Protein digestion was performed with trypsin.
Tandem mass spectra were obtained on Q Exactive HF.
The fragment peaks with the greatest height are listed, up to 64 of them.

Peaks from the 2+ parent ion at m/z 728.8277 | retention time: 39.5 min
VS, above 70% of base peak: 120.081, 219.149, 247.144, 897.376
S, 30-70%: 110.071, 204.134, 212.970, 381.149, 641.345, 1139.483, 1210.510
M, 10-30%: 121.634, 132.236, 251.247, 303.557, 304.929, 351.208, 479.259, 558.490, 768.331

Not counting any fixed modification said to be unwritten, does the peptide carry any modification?
Yes, the following: propionamide on C8.

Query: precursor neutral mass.
1455.641 Da. Working: subtract the proton mass 1.00728 from the m/z, then multiply by 2.

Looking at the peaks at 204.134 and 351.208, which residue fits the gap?
Spacing 147.074 -> phenylalanine (F), residue mass 147.068.

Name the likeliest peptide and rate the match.
* VFANQEDC(pam)AGFGK	very strong, 99%

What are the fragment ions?
m/z 120.081: imm. F
m/z 204.134: y_2
m/z 219.149: a_2
m/z 247.144: b_2
m/z 351.208: y_3
m/z 479.259: y_5
m/z 768.331: y_7
m/z 897.376: y_8
m/z 1139.483: y_10
m/z 1210.510: y_11